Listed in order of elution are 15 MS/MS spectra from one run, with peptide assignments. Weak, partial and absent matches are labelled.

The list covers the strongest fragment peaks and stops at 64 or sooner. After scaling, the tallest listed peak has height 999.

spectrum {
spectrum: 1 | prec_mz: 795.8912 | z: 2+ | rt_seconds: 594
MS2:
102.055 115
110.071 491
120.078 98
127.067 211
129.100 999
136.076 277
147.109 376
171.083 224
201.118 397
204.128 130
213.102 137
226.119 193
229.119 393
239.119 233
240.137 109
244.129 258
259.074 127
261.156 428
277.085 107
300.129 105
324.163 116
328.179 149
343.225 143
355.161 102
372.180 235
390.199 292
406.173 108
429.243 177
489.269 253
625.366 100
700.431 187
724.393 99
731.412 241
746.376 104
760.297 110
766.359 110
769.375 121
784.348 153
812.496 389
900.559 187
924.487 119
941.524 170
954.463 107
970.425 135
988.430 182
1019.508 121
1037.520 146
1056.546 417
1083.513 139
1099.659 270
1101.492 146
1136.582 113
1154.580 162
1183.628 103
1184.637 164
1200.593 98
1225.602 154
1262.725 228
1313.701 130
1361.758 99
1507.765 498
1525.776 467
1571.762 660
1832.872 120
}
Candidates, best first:
  EM(+15.99)EKDEPLLVENK via the M+1 peak, probability 99%
PTMs: oxidation on M2
Theoretical neutral mass: 1588.7654 Da
Observed mass: 1589.768 Da (M+1 peak)
What each peak is:
261.156: y2
1056.546: y9
812.496: y7
390.199: y3
244.129: y2-NH3
489.269: y4
988.430: b8
941.524: y8
1184.637: y10
1101.492: b9
1037.520: b9-CH4SO
1083.513: b9-H2O
970.425: b8-H2O
1313.701: y11
259.074: b2-H2O
924.487: y8-NH3
102.055: a1
1136.582: b10-CH4SO
277.085: b2
1200.593: b10

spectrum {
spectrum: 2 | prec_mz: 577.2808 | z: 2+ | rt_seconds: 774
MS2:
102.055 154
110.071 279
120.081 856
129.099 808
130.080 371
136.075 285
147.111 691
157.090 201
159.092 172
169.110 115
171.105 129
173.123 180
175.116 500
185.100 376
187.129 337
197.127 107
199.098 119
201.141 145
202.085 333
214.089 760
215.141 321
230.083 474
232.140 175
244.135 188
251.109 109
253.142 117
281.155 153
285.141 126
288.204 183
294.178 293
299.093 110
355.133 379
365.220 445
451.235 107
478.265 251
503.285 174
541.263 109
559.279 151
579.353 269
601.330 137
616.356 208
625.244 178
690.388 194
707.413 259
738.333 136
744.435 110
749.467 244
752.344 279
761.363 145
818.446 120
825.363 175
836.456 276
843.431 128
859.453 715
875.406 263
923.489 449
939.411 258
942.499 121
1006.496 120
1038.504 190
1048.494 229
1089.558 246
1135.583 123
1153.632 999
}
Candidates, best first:
  NDSEQTIAFK via the M+1 peak, probability 99%
PTMs: none
Theoretical neutral mass: 1151.5459 Da
Observed mass: 1152.547 Da (M+1 peak)
What each peak is:
120.081: immonium F
147.111: y1
923.489: y8
365.220: y3
202.085: a2
294.178: y2
836.456: y7
579.353: y5
707.413: y6
690.388: y6-NH3
1038.504: y9
102.055: immonium E
818.446: y7-H2O

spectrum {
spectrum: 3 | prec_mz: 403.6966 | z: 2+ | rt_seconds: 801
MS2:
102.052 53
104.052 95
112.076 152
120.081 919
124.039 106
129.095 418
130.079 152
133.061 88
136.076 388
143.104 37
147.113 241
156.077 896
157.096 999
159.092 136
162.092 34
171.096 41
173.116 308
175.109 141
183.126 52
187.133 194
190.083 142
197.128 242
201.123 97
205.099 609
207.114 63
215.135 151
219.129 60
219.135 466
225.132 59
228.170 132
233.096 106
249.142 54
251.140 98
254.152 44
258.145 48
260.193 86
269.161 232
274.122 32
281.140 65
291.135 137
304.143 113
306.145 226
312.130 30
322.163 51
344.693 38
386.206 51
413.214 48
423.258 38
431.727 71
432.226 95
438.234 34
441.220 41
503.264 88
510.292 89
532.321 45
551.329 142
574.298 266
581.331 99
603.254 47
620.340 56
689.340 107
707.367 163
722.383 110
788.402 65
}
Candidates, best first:
  TMAAYLH, probability 98%
PTMs: none
Theoretical neutral mass: 805.3793 Da
Observed mass: 805.379 Da
Cleavage: one end was not made by the enzyme
What each peak is:
156.077: y1
205.099: a2
136.076: immonium Y
574.298: y5
269.161: y2
306.145: int(AAY)
233.096: b2
104.052: immonium M
432.226: y3
503.264: y4
274.122: int(MAA)

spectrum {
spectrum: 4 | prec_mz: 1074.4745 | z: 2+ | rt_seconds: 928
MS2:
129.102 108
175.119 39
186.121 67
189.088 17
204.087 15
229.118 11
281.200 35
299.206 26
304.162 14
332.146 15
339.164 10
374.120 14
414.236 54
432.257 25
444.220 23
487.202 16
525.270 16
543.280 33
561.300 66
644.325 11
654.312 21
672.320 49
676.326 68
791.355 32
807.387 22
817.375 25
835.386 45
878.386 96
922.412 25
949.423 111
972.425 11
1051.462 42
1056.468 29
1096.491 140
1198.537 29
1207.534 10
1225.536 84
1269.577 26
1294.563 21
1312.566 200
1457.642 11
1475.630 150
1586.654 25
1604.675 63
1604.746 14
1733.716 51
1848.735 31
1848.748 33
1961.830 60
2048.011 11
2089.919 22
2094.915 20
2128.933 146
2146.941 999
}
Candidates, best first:
  GKLDEEYSEFASDDEKER via the M+1 peak, probability 99%
PTMs: none
Theoretical neutral mass: 2145.9338 Da
Observed mass: 2146.934 Da (M+1 peak)
What each peak is:
2146.941: precursor
1312.566: y11
1475.630: y12
1096.491: y9
949.423: y8
878.386: y7
1225.536: y10
676.326: y5
561.300: y4
1604.675: y13
1961.830: y16
414.236: b4
1733.716: y14
672.320: b6
835.386: b7
1051.462: b9
175.119: y1
281.200: b3-H2O
543.280: b5
791.355: y6
1848.735: y15
1198.537: b10
1269.577: b11
299.206: b3
1586.654: b14
922.412: b8
432.257: y3
817.375: b7-H2O
807.387: a7
2089.919: y17
1294.563: y11-H2O
654.312: b6-H2O
525.270: b5-H2O
487.202: int(LDEE)
374.120: int(DEE)
304.162: y2
229.118: int(LD)
644.325: a6
1207.534: y10-H2O

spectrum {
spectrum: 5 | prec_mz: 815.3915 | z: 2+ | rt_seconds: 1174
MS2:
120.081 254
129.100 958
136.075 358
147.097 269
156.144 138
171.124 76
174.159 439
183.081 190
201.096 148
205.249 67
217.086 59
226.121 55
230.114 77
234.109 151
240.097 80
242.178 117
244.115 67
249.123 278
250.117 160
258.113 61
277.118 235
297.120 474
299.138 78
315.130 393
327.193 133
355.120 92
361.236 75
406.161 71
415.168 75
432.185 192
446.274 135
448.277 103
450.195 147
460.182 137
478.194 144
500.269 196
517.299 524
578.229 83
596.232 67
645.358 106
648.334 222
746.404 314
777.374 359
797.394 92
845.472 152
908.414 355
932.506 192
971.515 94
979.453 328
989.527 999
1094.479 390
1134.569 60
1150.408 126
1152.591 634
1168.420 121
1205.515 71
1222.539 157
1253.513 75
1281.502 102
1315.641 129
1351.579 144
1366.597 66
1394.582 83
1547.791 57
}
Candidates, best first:
  EANYYGSVTQS(-18.01)STLK, probability 80%
  other, probability 20%
Observed mass: 1628.768 Da
What each peak is:
989.527: y10
1152.591: y11
517.299: y5
297.120: b3-H2O
315.130: b3
136.075: immonium Y
746.404: y7
500.269: y5-NH3
932.506: y9
845.472: y8
478.194: b4
460.182: b4-H2O
645.358: y6
448.277: y4
971.515: y10-H2O

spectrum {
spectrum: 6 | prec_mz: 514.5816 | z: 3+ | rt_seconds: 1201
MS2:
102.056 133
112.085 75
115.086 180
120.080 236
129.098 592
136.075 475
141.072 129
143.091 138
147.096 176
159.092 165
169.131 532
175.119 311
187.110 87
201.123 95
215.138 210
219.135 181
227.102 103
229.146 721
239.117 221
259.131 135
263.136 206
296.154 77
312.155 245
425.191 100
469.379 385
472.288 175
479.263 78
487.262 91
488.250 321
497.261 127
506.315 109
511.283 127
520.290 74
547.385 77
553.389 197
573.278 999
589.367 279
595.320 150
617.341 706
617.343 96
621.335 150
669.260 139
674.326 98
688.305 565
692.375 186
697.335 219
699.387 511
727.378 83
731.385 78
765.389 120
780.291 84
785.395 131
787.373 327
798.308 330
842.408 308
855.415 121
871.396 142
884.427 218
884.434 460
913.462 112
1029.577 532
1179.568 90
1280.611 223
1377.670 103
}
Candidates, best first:
  YPTDEDKADAIFR via the M+1 peak, probability 90%
PTMs: none
Theoretical neutral mass: 1539.7205 Da
Observed mass: 1540.723 Da (M+1 peak)
What each peak is:
136.075: immonium Y
175.119: y1
120.080: immonium F
1280.611: y11
692.375: y6
621.335: y5
102.056: immonium E
506.315: y4
1377.670: y12
425.191: b7²⁺
1179.568: y10

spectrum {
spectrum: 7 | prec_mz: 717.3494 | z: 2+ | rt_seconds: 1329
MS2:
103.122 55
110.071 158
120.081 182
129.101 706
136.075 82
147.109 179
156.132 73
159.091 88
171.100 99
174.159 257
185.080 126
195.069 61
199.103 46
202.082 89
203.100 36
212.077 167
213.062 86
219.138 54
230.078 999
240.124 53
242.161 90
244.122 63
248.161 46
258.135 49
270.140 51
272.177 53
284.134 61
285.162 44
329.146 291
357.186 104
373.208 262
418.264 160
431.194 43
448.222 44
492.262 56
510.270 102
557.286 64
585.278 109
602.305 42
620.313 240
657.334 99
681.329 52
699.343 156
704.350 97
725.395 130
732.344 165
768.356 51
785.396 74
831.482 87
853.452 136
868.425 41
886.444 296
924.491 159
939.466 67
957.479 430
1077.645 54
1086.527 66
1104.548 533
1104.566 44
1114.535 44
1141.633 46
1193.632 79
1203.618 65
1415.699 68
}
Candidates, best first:
  DNVFATQFHPEK via the M+1 peak, probability 99%
PTMs: none
Theoretical neutral mass: 1431.6783 Da
Observed mass: 1432.684 Da (M+1 peak)
What each peak is:
230.078: b2
129.101: y1-H2O
1104.548: y9
957.479: y8
886.444: y7
329.146: b3
373.208: y3
120.081: immonium F
110.071: immonium H
510.270: y4
657.334: y5
202.082: a2
785.396: y6
939.466: y8-H2O
1086.527: y9-H2O
1203.618: y10
492.262: y4-H2O
448.222: int(FATQ)
602.305: y10²⁺
868.425: y7-H2O

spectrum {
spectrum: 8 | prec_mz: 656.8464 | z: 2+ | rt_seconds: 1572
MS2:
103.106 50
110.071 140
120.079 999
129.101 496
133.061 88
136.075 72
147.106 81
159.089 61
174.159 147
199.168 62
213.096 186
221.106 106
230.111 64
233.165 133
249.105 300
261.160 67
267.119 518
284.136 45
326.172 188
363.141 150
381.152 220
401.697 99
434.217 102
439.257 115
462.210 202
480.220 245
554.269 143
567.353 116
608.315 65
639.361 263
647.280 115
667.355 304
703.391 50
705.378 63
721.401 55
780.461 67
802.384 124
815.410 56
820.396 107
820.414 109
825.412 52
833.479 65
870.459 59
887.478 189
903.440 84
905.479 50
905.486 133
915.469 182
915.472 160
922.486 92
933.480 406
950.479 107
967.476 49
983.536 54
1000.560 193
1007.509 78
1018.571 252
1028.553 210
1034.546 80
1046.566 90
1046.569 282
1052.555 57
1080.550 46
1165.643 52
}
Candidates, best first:
  EHNVKPDILFT, probability 99%
PTMs: none
Theoretical neutral mass: 1311.6823 Da
Observed mass: 1311.678 Da
Cleavage: one end was not made by the enzyme
What each peak is:
120.079: immonium F
933.480: b8
1018.571: a9
480.220: b4
381.152: b3
1028.553: b9-H2O
462.210: b4-H2O
326.172: int(PDI)
915.469: b8-H2O
363.141: b3-H2O
110.071: immonium H
905.486: a8
802.384: b7-H2O
439.257: int(PDIL)
820.396: b7
401.697: b7-H2O²⁺
1046.566: b9
833.479: y7
608.315: b5
1165.643: y10-H2O

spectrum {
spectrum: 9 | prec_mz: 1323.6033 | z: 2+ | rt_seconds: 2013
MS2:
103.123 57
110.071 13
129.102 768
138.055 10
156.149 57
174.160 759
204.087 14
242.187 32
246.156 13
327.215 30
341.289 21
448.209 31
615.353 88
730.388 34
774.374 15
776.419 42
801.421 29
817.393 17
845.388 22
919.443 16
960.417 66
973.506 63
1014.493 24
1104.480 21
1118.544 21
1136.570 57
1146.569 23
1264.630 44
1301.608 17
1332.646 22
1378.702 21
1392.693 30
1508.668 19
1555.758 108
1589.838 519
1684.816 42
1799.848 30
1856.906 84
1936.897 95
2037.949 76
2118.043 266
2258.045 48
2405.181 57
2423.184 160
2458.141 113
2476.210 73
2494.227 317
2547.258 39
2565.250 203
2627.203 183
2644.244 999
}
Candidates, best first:
  ADLSGYTHDGSFQ(+0.98)QYATADAVQAAR via the M+2 peak, probability 85%
  other, probability 15%
PTMs: deamidation on Q13
Theoretical neutral mass: 2643.1837 Da
Observed mass: 2645.192 Da (M+2 peak)
What each peak is:
2458.141: y23
1936.897: y18
615.353: y6
2037.949: y19
960.417: b9
973.506: y10
1136.570: y11
2258.045: y21
1264.630: y12
1684.816: y16
730.388: y7
1799.848: y17
801.421: y8
845.388: b8
1118.544: y11-H2O
1104.480: b11
1508.668: b14
817.393: a8
110.071: immonium H
246.156: y2

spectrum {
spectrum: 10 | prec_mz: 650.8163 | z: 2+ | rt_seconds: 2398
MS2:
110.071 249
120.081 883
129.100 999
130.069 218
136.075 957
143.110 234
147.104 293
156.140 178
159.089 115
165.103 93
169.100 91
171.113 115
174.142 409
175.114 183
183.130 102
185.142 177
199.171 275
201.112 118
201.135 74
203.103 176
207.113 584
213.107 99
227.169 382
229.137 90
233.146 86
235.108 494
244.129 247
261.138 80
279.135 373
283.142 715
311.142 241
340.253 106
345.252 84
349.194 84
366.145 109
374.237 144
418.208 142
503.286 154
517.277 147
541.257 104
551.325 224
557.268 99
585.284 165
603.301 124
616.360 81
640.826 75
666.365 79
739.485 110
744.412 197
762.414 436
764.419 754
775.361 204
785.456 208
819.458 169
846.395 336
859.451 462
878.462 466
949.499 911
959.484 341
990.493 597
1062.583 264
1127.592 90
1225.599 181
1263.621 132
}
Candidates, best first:
  YFMDQIEAGVK, probability 95%
PTMs: none
Theoretical neutral mass: 1299.6169 Da
Observed mass: 1299.618 Da
Cleavage: one end was not made by the enzyme
What each peak is:
136.075: immonium Y
120.081: immonium F
283.142: a2
990.493: y9
859.451: y8
311.142: b2
744.412: y7
503.286: y5
374.237: y4
616.360: y6

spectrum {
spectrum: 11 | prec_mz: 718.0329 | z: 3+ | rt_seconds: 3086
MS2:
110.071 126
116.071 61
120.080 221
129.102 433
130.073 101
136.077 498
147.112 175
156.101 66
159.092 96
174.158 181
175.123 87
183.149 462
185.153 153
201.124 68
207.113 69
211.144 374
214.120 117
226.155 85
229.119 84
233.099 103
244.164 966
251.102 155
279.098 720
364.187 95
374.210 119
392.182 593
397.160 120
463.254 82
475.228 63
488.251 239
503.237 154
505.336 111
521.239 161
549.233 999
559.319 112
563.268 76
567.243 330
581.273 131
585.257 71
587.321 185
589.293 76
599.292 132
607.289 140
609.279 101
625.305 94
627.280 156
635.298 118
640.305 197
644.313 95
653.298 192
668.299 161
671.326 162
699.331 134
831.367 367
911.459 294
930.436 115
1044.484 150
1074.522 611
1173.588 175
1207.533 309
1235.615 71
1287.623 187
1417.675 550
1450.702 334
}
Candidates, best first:
  YDIVPIYNVYGTLHGSDPK via the M+1 peak, probability 99%
PTMs: none
Theoretical neutral mass: 2150.0684 Da
Observed mass: 2151.077 Da (M+1 peak)
What each peak is:
244.164: y2
279.098: b2
1074.522: y10
392.182: b3
136.077: immonium Y
129.102: y1-H2O
1450.702: y13
911.459: y9
488.251: int(PIYN)
640.305: y6
1287.623: y12
587.321: int(PIYNV)
147.112: y1
1173.588: y11
251.102: a2
503.237: y5
110.071: immonium H
364.187: a3
644.313: y12²⁺
226.155: y2-H2O

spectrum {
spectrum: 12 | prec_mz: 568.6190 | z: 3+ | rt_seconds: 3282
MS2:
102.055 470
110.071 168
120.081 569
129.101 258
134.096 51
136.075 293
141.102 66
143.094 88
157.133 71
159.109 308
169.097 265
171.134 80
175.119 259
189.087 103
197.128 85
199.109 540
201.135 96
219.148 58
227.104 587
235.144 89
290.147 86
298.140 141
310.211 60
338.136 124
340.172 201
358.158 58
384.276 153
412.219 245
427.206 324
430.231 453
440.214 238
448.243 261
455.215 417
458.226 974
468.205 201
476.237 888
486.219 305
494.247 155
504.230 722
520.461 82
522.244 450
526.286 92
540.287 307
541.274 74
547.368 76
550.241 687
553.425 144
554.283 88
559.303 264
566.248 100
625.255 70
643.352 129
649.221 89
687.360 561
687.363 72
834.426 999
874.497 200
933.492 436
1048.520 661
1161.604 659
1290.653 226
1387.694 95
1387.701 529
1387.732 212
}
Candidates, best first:
  VSEPELDVFFLHDR via the M+1 peak, probability 99%
PTMs: none
Theoretical neutral mass: 1701.8362 Da
Observed mass: 1702.835 Da (M+1 peak)
What each peak is:
834.426: y6
1048.520: y8
1161.604: y9
120.081: immonium F
687.360: y5
1387.701: y11
102.055: immonium E
933.492: y7
455.215: int(PELD)
427.206: y3
540.287: y4
169.097: b2-H2O
175.119: y1
1290.653: y10
110.071: immonium H
298.140: b3-H2O
554.283: int(PELDV)
290.147: y2
358.158: int(ELD)

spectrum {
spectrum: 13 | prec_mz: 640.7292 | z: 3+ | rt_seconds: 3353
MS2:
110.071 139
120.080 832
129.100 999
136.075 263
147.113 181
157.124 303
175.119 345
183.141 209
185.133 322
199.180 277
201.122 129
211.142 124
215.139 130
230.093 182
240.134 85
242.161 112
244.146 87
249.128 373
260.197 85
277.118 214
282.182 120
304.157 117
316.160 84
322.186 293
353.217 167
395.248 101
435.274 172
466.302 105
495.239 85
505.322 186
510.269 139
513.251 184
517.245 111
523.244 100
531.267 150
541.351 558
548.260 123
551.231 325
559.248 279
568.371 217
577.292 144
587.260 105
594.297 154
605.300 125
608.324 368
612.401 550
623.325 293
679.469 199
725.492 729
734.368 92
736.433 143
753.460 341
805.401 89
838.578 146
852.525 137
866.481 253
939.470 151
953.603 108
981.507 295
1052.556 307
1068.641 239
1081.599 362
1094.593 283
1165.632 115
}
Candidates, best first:
  GVLKAVANVNDIIAPALIK via the M+1 peak, probability 99%
PTMs: none
Theoretical neutral mass: 1918.1615 Da
Observed mass: 1919.166 Da (M+1 peak)
What each peak is:
129.100: a2
725.492: y7
612.401: y6
1081.599: b11
753.460: b8
147.113: y1
353.217: int(IAPA)
838.578: y8
736.433: b8-NH3
852.525: b9
282.182: int(IAP)
953.603: y9
240.134: int(APA)
260.197: y2

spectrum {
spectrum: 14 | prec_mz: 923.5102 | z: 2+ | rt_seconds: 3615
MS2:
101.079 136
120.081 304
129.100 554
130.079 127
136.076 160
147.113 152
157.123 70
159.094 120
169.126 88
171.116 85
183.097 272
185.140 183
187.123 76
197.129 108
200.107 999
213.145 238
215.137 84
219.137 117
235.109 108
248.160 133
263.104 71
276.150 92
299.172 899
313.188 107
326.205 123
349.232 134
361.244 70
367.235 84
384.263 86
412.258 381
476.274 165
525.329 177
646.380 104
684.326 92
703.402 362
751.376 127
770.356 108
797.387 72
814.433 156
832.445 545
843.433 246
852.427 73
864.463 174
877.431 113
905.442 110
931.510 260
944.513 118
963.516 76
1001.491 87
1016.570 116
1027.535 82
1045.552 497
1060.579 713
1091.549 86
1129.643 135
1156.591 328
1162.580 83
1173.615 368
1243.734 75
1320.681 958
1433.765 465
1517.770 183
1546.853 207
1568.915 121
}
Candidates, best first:
  AQVLLFQNVEGGIDLTK via the M+1 peak, probability 99%
PTMs: none
Theoretical neutral mass: 1844.0044 Da
Observed mass: 1845.006 Da (M+1 peak)
What each peak is:
200.107: b2
1320.681: y12
299.172: b3
832.445: y8
1045.552: y10
1433.765: y13
412.258: b4
1173.615: y11
703.402: y7
1156.591: y11-NH3
120.081: immonium F
931.510: y9
1546.853: y14
476.274: y4
814.433: y8-H2O
147.113: y1
248.160: y2
646.380: y6
384.263: a4
1027.535: y10-H2O
361.244: y3

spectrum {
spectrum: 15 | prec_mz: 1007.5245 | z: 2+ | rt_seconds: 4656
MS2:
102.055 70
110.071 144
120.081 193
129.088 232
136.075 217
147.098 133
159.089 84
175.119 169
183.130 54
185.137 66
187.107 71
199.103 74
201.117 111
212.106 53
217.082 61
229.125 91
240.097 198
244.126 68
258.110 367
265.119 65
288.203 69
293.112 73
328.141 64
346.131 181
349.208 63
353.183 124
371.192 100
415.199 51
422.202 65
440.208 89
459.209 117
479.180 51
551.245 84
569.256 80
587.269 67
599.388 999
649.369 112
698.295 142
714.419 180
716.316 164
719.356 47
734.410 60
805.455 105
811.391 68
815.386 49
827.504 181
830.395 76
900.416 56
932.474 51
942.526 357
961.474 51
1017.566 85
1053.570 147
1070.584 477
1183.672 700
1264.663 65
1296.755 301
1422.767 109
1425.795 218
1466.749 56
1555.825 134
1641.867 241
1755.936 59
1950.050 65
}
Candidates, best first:
  EQISEEILQDIDPTLLR via the M+2 peak, probability 90%
PTMs: none
Theoretical neutral mass: 2011.0474 Da
Observed mass: 2013.034 Da (M+2 peak)
What each peak is:
599.388: y5
1183.672: y10
1070.584: y9
258.110: b2
942.526: y8
1296.755: y11
1641.867: y14
1425.795: y12
240.097: b2-H2O
827.504: y7
714.419: y6
175.119: y1
716.316: b6
1053.570: y9-NH3
698.295: b6-H2O
353.183: b3-H2O
459.209: int(ISEE)
371.192: b3
440.208: b4-H2O
569.256: b5-H2O
102.055: a1
288.203: y2
811.391: b7-H2O
587.269: b5
217.082: int(SE)

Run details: Enzyme used for proteolysis: trypsin.